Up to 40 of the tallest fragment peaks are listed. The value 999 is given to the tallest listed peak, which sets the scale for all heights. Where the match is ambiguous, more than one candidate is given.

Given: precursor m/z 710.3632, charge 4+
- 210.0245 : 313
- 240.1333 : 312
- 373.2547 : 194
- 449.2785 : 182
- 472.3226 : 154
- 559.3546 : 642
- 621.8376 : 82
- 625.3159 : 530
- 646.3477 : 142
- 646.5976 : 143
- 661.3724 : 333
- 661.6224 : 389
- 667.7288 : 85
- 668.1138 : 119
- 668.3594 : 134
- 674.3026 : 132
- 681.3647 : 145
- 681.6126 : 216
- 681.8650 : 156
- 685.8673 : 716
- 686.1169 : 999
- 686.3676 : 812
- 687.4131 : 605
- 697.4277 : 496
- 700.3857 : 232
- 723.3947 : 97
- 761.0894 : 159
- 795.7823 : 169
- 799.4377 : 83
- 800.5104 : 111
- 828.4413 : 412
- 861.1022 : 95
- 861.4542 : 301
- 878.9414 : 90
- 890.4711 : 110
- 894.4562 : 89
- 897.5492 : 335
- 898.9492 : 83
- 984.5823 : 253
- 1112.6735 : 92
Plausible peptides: none found

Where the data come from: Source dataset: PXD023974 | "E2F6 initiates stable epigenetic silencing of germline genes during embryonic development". The sample was taken from Mus musculus. Experimental condition: strain: E14TG2a embryonic stem cells; material: nuclear extract; genotype: control (no tagged E2F6); treatment: anti-HA immunoprecipitation. Source instrument: Q Exactive Plus.